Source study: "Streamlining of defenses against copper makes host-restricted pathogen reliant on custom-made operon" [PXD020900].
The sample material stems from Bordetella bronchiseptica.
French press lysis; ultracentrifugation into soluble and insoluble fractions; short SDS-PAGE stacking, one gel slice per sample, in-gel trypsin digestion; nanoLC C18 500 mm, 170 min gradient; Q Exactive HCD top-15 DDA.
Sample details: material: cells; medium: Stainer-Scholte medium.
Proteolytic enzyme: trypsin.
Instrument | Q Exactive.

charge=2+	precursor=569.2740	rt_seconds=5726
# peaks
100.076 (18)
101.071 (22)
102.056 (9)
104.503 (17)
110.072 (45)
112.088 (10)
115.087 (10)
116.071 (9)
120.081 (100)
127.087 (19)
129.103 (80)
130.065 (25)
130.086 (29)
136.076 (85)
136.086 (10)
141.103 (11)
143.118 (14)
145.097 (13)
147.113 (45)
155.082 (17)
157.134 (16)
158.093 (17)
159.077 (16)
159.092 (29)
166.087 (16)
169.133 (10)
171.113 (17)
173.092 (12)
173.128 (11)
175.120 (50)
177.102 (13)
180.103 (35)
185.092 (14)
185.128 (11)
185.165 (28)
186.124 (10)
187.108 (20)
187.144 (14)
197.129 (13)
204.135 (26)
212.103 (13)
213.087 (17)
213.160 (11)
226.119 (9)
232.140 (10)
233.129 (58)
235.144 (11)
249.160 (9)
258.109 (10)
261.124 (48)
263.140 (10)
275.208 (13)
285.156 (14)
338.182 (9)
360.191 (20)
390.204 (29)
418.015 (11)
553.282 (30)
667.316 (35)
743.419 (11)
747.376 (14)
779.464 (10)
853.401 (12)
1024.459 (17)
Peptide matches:
- IGNWNYGTGR [0.99]
Mods: none
Chemical formula: C50H72N16O15
Theoretical neutral mass: 1136.5363 Da
Bonds covered: 6 of 9
Source protein: Small ribosomal subunit protein uS9 (rpsI, Q7WFC4)
Order not shown by the fragments: N5-T8
Explained peaks: imm Y (136.076); y1 (175.120); y6 (667.316); imm W (159.092); y1-NH3 (158.093); b2 (171.113); y9 (1024.459); b3 (285.156); a2 (143.118); y7 (853.401); imm R-NH3 (112.088); y2 (232.140)